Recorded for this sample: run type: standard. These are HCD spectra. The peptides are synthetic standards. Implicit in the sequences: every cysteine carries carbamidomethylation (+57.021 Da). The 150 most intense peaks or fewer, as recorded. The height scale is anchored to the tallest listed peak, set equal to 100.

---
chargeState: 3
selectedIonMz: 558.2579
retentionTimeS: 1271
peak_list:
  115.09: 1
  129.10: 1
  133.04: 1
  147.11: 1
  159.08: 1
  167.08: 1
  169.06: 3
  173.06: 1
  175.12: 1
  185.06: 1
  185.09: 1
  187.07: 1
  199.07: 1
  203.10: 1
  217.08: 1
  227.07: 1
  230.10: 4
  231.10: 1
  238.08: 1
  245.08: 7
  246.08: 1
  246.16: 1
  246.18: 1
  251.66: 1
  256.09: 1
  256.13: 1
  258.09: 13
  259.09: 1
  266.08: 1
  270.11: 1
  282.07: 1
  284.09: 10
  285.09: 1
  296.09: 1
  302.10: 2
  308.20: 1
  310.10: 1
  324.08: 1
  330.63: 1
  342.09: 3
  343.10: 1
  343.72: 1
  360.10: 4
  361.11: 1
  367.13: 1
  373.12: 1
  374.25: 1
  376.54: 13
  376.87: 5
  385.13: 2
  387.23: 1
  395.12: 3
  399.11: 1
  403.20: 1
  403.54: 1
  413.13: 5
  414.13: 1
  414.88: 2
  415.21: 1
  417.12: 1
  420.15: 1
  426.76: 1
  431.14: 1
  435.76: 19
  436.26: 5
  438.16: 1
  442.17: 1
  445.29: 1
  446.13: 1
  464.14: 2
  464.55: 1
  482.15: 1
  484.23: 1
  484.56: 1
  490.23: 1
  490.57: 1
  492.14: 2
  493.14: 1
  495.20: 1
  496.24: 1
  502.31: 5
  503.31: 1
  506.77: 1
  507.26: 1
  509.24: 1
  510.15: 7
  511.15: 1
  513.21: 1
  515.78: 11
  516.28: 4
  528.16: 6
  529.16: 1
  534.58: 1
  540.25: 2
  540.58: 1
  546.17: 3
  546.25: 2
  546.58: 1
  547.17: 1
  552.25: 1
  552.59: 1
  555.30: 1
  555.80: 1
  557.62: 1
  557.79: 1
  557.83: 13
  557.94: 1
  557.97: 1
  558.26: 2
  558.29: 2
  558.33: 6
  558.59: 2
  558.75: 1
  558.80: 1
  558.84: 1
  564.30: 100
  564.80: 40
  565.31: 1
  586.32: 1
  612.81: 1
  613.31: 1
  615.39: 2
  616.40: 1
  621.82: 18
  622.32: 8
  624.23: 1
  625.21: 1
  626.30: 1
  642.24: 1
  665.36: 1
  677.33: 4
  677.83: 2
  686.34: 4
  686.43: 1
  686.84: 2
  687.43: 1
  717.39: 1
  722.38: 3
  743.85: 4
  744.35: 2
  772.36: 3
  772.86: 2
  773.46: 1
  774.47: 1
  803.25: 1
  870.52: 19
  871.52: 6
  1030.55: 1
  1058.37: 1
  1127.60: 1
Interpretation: EGDEDPCPSALGAKAR
Confidence: confident
PTMs: only the fixed ones; Molecular formula: C67H109N21O27S; Precursor neutral mass: 1671.752 Da; Stretches of unproven order: none
What each peak is: 564.30 = y11++; 564.80 = y11++ isotope; 870.52 = y9; 435.76 = y9++; 621.82 = y12++; 258.09 = internal-PC; 515.78 = y10++; 284.09 = b3-H2O; 622.32 = y12++ isotope; 245.08 = internal-DE; 528.16 = b5-H2O; 871.52 = y9 isotope; 436.26 = y9++ isotope; 413.13 = b4-H2O; 502.31 = y5; 360.10 = internal-DED; 677.33 = y13-H2O++; 686.34 = y13++; 743.85 = y14++; 230.10 = internal-PC-CO; 516.28 = y10++ isotope; 342.09 = internal-DED-H2O; 772.36 = y15++; 546.17 = b5; 169.06 = b2-H2O; 615.39 = y6; 558.26 = prec+++; 686.84 = y13++ isotope; 677.83 = y13-H2O++ isotope; 772.86 = y15++ isotope; 744.35 = y14++ isotope; 302.10 = b3; 686.43 = y7; 555.30 = y11-H2O++; 552.25 = prec-H2O+++; 308.20 = y6++; 373.12 = internal-DPC; 773.46 = y8; 387.23 = y8++; 612.81 = y12-H2O++; 803.25 = b7; 555.80 = y11-H2O++ isotope; 187.07 = b2; 133.04 = immonium C(cam); 259.09 = internal-PC isotope; 251.66 = y5++; 227.07 = internal-DE-H2O; 506.77 = y10-H2O++; 431.14 = b4; 231.10 = internal-PC-CO isotope; 507.26 = y10-NH3++; 529.16 = b5-H2O isotope; 417.12 = internal-GDED; 613.31 = y12-H2O++ isotope; 217.08 = internal-DE-CO; 285.09 = b3-H2O isotope; 565.31 = y11++ 2nd isotope; 445.29 = y4; 503.31 = y5 isotope; 552.59 = prec-H2O+++ isotope; 246.16 = y2; 1030.55 = y10; 616.40 = y6 isotope; 175.12 = y1; 185.09 = internal-PS; 414.13 = b4-H2O isotope; 343.72 = y7++; 374.25 = y3; 513.21 = internal-PCPSA; 159.08 = a2; 626.30 = internal-PCPSAL; 1058.37 = b10; 625.21 = b6-H2O; 173.06 = internal-GD; 167.08 = internal-PS-H2O; 246.08 = internal-DE isotope; 496.24 = y14+++; 547.17 = b5 isotope; 426.76 = y9-H2O++; 1127.60 = y11; 774.47 = y8 isotope; 442.17 = internal-PCPS; 343.10 = internal-DED-H2O isotope; 256.13 = internal-PSA; 361.11 = internal-DED isotope; 687.43 = y7 isotope